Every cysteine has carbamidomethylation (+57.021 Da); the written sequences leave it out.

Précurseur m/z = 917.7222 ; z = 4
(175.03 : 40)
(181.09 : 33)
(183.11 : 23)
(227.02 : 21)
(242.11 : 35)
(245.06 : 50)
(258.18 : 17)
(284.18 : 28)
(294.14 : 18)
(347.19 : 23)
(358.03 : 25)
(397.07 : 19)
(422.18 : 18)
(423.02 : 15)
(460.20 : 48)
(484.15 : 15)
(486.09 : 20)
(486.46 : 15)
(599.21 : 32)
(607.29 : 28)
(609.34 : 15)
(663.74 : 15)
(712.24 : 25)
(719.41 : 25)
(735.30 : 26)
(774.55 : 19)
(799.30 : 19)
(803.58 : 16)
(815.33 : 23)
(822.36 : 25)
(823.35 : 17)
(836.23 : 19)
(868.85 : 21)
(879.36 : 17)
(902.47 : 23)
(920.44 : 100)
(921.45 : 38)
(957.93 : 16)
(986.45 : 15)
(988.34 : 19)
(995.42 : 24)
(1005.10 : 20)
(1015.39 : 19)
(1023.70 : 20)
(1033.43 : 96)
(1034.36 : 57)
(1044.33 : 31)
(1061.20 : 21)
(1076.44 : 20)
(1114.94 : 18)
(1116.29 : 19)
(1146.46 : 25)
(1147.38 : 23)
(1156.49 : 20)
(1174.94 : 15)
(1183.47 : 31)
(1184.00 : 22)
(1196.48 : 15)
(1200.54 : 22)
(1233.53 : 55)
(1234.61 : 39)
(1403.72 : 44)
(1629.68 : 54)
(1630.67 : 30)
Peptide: LPM[+15.9949]IQLGFCIIHAEN[+0.9840]GVKPEGLSLNPSQFLGDR
Posterior probability: 0.60
Other contenders: LP[+15.9949]MIQLGFCIIHAEN[+0.9840]GVKPEGLSLNPSQFLGDR (0.25)
Too few site-determining ions to place the modification firmly.
Peaks accounted for (first sequence): 175.03 y1 | 347.19 y3 | 460.20 y4 | 607.29 y5 | 735.30 y6 | 822.36 y7 | 1033.43 y9 | 1146.46 y10 | 1233.53 y11 | 1403.72 y13 | 1629.68 y15 | 815.33 y15(2+) | 957.93 y18(2+) | 1114.94 y21(2+) | 1183.47 y22(2+) | 986.45 y27(3+) | 358.03 b3 | 599.21 b5 | 712.24 b6 | 1076.44 b9 | 183.11 a2 | 879.36 y16(2+) or b24(3+) | 1015.39 y9-H2O or y19(2+) | 823.35 y7 isotope | 1034.36 y9 isotope | 1147.38 y10 isotope | 1234.61 y11 isotope | 1630.67 y15 isotope

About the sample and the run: Digestion was done with trypsin. Precursor fragmentation: HCD. Fragment tolerance: 0.5 m/z.